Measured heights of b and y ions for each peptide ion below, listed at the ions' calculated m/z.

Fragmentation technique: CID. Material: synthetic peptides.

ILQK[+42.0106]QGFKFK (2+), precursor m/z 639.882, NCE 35
mz = 227.175; height = 11; ann = b2
mz = 294.181; height = 32; ann = y2
mz = 327.203; height = 2; ann = b5^2
mz = 355.234; height = 10; ann = b3
mz = 355.713; height = 2; ann = b6^2
mz = 422.276; height = 24; ann = y3
mz = 429.248; height = 2; ann = b7^2
mz = 462.769; height = 5; ann = y7^2
mz = 493.295; height = 4; ann = b8^2
mz = 525.340; height = 21; ann = b4
mz = 526.798; height = 71; ann = y8^2
mz = 566.829; height = 21; ann = b9^2
mz = 569.345; height = 13; ann = y4
mz = 583.340; height = 100; ann = y9^2
mz = 626.366; height = 60; ann = y5
mz = 653.398; height = 10; ann = b5
mz = 710.420; height = 8; ann = b6
mz = 754.425; height = 43; ann = y6
mz = 857.488; height = 31; ann = b7
mz = 924.530; height = 76; ann = y7
mz = 985.583; height = 21; ann = b8
mz = 1052.589; height = 57; ann = y8
mz = 1132.651; height = 49; ann = b9
mz = 1165.673; height = 4; ann = y9

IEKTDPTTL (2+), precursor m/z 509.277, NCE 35
mz = 233.150; height = 30; ann = y2
mz = 243.134; height = 32; ann = b2
mz = 334.197; height = 1; ann = y3
mz = 342.682; height = 1; ann = b6^2
mz = 371.229; height = 8; ann = b3
mz = 393.206; height = 5; ann = b7^2
mz = 431.250; height = 48; ann = y4
mz = 443.729; height = 76; ann = b8^2
mz = 452.735; height = 3; ann = y8^2
mz = 472.277; height = 16; ann = b4
mz = 546.277; height = 9; ann = y5
mz = 587.304; height = 56; ann = b5
mz = 647.325; height = 14; ann = y6
mz = 684.356; height = 7; ann = b6
mz = 775.420; height = 100; ann = y7
mz = 785.404; height = 54; ann = b7
mz = 886.452; height = 28; ann = b8
mz = 904.462; height = 23; ann = y8

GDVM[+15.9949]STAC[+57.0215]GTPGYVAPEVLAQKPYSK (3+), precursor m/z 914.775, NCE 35
mz = 397.208; height = 1; ann = y3
mz = 419.159; height = 6; ann = b4
mz = 467.771; height = 2; ann = y8^2
mz = 494.261; height = 3; ann = y4
mz = 506.192; height = 5; ann = b5
mz = 581.827; height = 1; ann = y10^2
mz = 607.239; height = 4; ann = b6
mz = 622.356; height = 2; ann = y5
mz = 630.353; height = 8; ann = y11^2
mz = 665.872; height = 10; ann = y12^2
mz = 678.276; height = 10; ann = b7
mz = 715.406; height = 3; ann = y13^2
mz = 750.414; height = 6; ann = y6
mz = 796.938; height = 3; ann = y14^2
mz = 821.452; height = 6; ann = y7
mz = 825.448; height = 4; ann = y15^2
mz = 838.307; height = 10; ann = b8
mz = 873.975; height = 67; ann = y16^2
mz = 895.328; height = 4; ann = b9
mz = 924.499; height = 6; ann = y17^2
mz = 934.536; height = 2; ann = y8
mz = 953.009; height = 51; ann = y18^2
mz = 996.376; height = 9; ann = b10
mz = 1033.604; height = 100; ann = y9
mz = 1068.543; height = 70; ann = y20^2
mz = 1093.429; height = 2; ann = b11
mz = 1119.067; height = 32; ann = y21^2
mz = 1125.032; height = 3; ann = b22^2
mz = 1150.450; height = 5; ann = b12
mz = 1162.647; height = 35; ann = y10
mz = 1236.101; height = 5; ann = y23^2
mz = 1255.091; height = 1; ann = b24^2
mz = 1259.699; height = 8; ann = y11
mz = 1285.635; height = 1; ann = y24^2
mz = 1298.607; height = 3; ann = b25^2
mz = 1313.514; height = 2; ann = b13
mz = 1330.737; height = 3; ann = y12
mz = 1412.582; height = 2; ann = b14
mz = 1483.619; height = 2; ann = b15

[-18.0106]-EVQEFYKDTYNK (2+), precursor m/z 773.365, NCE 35
mz = 261.156; height = 14; ann = y2
mz = 339.166; height = 39; ann = b3
mz = 424.219; height = 11; ann = y3
mz = 466.230; height = 2; ann = y7^2
mz = 468.209; height = 77; ann = b4
mz = 525.267; height = 78; ann = y4
mz = 539.764; height = 10; ann = y8^2
mz = 561.759; height = 2; ann = b9^2
mz = 604.285; height = 12; ann = y9^2
mz = 615.277; height = 38; ann = b5
mz = 640.294; height = 57; ann = y5
mz = 668.314; height = 8; ann = y10^2
mz = 700.312; height = 1; ann = b11^2
mz = 768.389; height = 2; ann = y6
mz = 778.341; height = 7; ann = b6
mz = 931.452; height = 95; ann = y7
mz = 1021.463; height = 100; ann = b8
mz = 1078.520; height = 68; ann = y8
mz = 1122.510; height = 15; ann = b9
mz = 1207.563; height = 19; ann = y9
mz = 1285.573; height = 9; ann = b10
mz = 1399.616; height = 17; ann = b11

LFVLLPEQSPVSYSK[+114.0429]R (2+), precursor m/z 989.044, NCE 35
mz = 360.228; height = 7; ann = b3
mz = 473.312; height = 12; ann = b4
mz = 504.289; height = 4; ann = y3
mz = 586.396; height = 10; ann = b5
mz = 667.352; height = 2; ann = y4
mz = 696.349; height = 20; ann = y11^2
mz = 752.891; height = 12; ann = y12^2
mz = 754.384; height = 7; ann = y5
mz = 809.433; height = 4; ann = y13^2
mz = 858.968; height = 4; ann = y14^2
mz = 932.502; height = 5; ann = y15^2
mz = 940.550; height = 2; ann = b8
mz = 950.505; height = 14; ann = y7
mz = 1027.582; height = 2; ann = b9
mz = 1037.537; height = 11; ann = y8
mz = 1165.596; height = 4; ann = y9
mz = 1223.703; height = 2; ann = b11
mz = 1294.639; height = 2; ann = y10
mz = 1391.691; height = 100; ann = y11
mz = 1473.799; height = 1; ann = b13
mz = 1504.775; height = 7; ann = y12
mz = 1617.859; height = 1; ann = y13

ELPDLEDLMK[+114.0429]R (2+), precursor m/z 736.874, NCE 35
mz = 417.257; height = 4; ann = y2
mz = 455.214; height = 3; ann = b4
mz = 509.771; height = 2; ann = y7^2
mz = 548.297; height = 6; ann = y3
mz = 568.298; height = 2; ann = b5
mz = 615.811; height = 100; ann = y9^2
mz = 661.381; height = 5; ann = y4
mz = 672.353; height = 2; ann = y10^2
mz = 697.340; height = 1; ann = b6
mz = 776.408; height = 9; ann = y5
mz = 905.451; height = 8; ann = y6
mz = 925.451; height = 1; ann = b8
mz = 1018.535; height = 3; ann = y7
mz = 1056.492; height = 2; ann = b9
mz = 1230.615; height = 4; ann = y9
mz = 1298.630; height = 1; ann = b10

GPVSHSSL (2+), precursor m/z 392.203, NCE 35
mz = 132.102; height = 16; ann = y1
mz = 155.081; height = 38; ann = b2
mz = 219.134; height = 8; ann = y2
mz = 254.150; height = 27; ann = b3
mz = 306.166; height = 9; ann = y3
mz = 315.166; height = 9; ann = y6^2
mz = 326.656; height = 18; ann = b7^2
mz = 341.182; height = 5; ann = b4
mz = 363.693; height = 19; ann = y7^2
mz = 443.225; height = 9; ann = y4
mz = 478.241; height = 14; ann = b5
mz = 530.257; height = 100; ann = y5
mz = 565.273; height = 11; ann = b6
mz = 629.325; height = 66; ann = y6
mz = 652.305; height = 51; ann = b7

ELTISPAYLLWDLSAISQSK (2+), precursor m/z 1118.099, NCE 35
mz = 344.182; height = 1; ann = b3
mz = 449.235; height = 50; ann = y4
mz = 457.266; height = 3; ann = b4
mz = 544.298; height = 18; ann = b5
mz = 562.320; height = 13; ann = y5
mz = 567.793; height = 2; ann = y10^2
mz = 624.335; height = 4; ann = y11^2
mz = 633.357; height = 24; ann = y6
mz = 641.350; height = 4; ann = b6
mz = 680.877; height = 1; ann = y12^2
mz = 712.388; height = 2; ann = b7
mz = 720.389; height = 35; ann = y7
mz = 797.927; height = 4; ann = y14^2
mz = 833.473; height = 30; ann = y8
mz = 846.454; height = 30; ann = y15^2
mz = 875.451; height = 10; ann = b8
mz = 889.970; height = 11; ann = y16^2
mz = 946.512; height = 12; ann = y17^2
mz = 948.500; height = 64; ann = y9
mz = 988.535; height = 17; ann = b9
mz = 997.036; height = 9; ann = y18^2
mz = 1053.578; height = 9; ann = y19^2
mz = 1101.619; height = 25; ann = b10
mz = 1134.579; height = 85; ann = y10
mz = 1247.663; height = 70; ann = y11
mz = 1287.698; height = 11; ann = b11
mz = 1360.747; height = 41; ann = y12
mz = 1402.725; height = 6; ann = b12
mz = 1515.809; height = 4; ann = b13
mz = 1523.810; height = 20; ann = y13
mz = 1594.848; height = 4; ann = y14
mz = 1602.841; height = 3; ann = b14
mz = 1673.879; height = 2; ann = b15
mz = 1691.900; height = 100; ann = y15
mz = 1778.932; height = 35; ann = y16
mz = 1786.963; height = 11; ann = b16
mz = 1993.064; height = 19; ann = y18

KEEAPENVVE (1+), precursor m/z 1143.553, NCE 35
mz = 458.225; height = 2; ann = b4
mz = 555.277; height = 1; ann = b5
mz = 684.320; height = 14; ann = b6
mz = 686.336; height = 40; ann = y6
mz = 757.373; height = 16; ann = y7
mz = 798.363; height = 9; ann = b7
mz = 886.415; height = 3; ann = y8
mz = 897.431; height = 66; ann = b8
mz = 996.500; height = 100; ann = b9
mz = 1015.458; height = 3; ann = y9

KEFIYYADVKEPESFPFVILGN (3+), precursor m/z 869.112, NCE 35
mz = 303.166; height = 5; ann = y3
mz = 416.250; height = 5; ann = y4
mz = 515.319; height = 1; ann = y5
mz = 518.297; height = 1; ann = b4
mz = 629.329; height = 3; ann = b10^2
mz = 681.361; height = 2; ann = b5
mz = 693.851; height = 6; ann = b11^2
mz = 738.890; height = 2; ann = y13^2
mz = 742.377; height = 2; ann = b12^2
mz = 759.440; height = 21; ann = y7
mz = 788.424; height = 3; ann = y14^2
mz = 806.898; height = 16; ann = b13^2
mz = 844.424; height = 2; ann = b6
mz = 845.938; height = 2; ann = y15^2
mz = 850.414; height = 7; ann = b14^2
mz = 906.508; height = 4; ann = y8
mz = 915.461; height = 5; ann = b7
mz = 923.949; height = 48; ann = b15^2
mz = 972.475; height = 3; ann = b16^2
mz = 993.540; height = 2; ann = y9
mz = 1030.488; height = 3; ann = b8
mz = 1046.009; height = 12; ann = b17^2
mz = 1095.543; height = 68; ann = b18^2
mz = 1129.556; height = 10; ann = b9
mz = 1152.085; height = 100; ann = b19^2
mz = 1174.596; height = 1; ann = y20^2
mz = 1208.627; height = 48; ann = b20^2
mz = 1219.636; height = 3; ann = y11
mz = 1237.138; height = 31; ann = b21^2
mz = 1239.117; height = 1; ann = y21^2
mz = 1348.678; height = 3; ann = y12